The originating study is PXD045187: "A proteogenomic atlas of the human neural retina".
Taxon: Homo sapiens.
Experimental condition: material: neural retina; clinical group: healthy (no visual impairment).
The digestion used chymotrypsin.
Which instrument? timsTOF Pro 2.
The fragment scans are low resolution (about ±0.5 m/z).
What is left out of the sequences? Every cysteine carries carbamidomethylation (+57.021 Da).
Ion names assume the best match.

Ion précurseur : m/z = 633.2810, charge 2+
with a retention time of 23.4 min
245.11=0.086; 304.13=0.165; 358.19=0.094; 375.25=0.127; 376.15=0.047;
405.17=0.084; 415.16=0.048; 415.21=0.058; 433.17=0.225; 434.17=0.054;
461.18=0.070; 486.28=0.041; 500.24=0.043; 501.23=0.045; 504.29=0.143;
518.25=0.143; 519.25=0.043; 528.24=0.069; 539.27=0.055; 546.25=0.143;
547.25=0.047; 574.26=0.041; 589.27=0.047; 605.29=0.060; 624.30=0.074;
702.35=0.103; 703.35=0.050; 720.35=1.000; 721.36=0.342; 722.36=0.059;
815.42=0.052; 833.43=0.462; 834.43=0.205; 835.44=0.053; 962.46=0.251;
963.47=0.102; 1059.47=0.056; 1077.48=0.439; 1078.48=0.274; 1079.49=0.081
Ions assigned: 304.13 [b_3], 358.19 [y_3-17], 375.25 [y_3], 405.17 [a_4], 415.21 [b_4-18], 433.17 [b_4], 434.17 [b_4 13C], 486.28 [y_4-18], 504.29 [y_4], 518.25 [a_5], 528.24 [b_5-18], 539.27 [y_9^2], 546.25 [b_5], 547.25 [b_5 13C], 624.30 [precursor-18^2], 702.35 [y_6-18], 720.35 [y_6], 721.36 [y_6 13C], 815.42 [y_7-18], 833.43 [y_7], 834.43 [y_7 13C], 962.46 [y_8], 963.47 [y_8 13C], 1059.47 [y_9-18], 1077.48 [y_9], 1078.48 [y_9 13C]
Leading candidate: GMDELSEEDKL
Match confidence: very high
Matched intensity: 86%
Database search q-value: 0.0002
Protein: ATP synthase F(1) complex subunit beta, mitochondrial (ATP5F1B, P06576)
Protein's organism: Homo sapiens
Neutral mass: 1264.547 Da